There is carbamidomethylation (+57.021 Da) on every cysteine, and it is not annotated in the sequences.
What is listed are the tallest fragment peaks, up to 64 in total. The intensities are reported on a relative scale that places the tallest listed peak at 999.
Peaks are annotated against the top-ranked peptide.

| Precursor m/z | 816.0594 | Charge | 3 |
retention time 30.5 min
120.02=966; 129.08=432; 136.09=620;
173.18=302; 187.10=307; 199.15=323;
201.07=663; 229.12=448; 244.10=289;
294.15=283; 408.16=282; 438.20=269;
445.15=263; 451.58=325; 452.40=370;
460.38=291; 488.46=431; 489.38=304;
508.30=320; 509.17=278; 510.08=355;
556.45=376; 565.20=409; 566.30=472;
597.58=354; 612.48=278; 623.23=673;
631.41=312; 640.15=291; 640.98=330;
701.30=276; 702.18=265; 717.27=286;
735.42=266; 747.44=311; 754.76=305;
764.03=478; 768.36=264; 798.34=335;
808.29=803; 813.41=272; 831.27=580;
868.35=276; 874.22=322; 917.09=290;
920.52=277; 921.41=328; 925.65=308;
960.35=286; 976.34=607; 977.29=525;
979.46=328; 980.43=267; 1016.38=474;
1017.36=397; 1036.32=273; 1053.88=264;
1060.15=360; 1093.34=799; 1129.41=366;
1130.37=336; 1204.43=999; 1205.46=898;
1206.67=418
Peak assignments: 244.10 y4++; 976.34 y8; 1204.43 y10 +PM; 808.29 y14++; 831.27 b7; 451.58 b8++ +A; 1016.38 b9 +N; 1129.41 b10 +L; 565.20 b10++; 120.02 imm F; 136.09 imm Y; 1205.46 y10 iso1
Candidate: THFMSNLANLIPMPDYNQSPR (probable, 90%)
Molecular formula: C107H164N30O32S2 | Calculated mass: 2445.1569 Da | Precursor error: -0.2 ppm | Intensity explained: 29% | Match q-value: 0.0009 | Observed mass: 2445.156 Da | Order not fixed by the main ion series: T1-L7, P12-M13, P14-N17, Q18-R21

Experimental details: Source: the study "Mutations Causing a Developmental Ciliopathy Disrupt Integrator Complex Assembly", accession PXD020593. Species listed for the study: Drosophila melanogaster and Homo sapiens. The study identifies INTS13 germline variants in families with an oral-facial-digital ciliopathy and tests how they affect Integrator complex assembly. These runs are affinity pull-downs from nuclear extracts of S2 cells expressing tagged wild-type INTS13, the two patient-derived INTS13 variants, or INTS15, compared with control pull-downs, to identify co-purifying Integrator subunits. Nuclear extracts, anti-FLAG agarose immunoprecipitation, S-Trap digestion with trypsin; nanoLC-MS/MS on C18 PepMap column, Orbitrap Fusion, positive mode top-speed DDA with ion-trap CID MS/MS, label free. Sample details: strain: S2. The proteins had been digested by trypsin. MS instrument: Orbitrap Fusion. Fragments were measured at unit resolution, so match them within 0.5 m/z.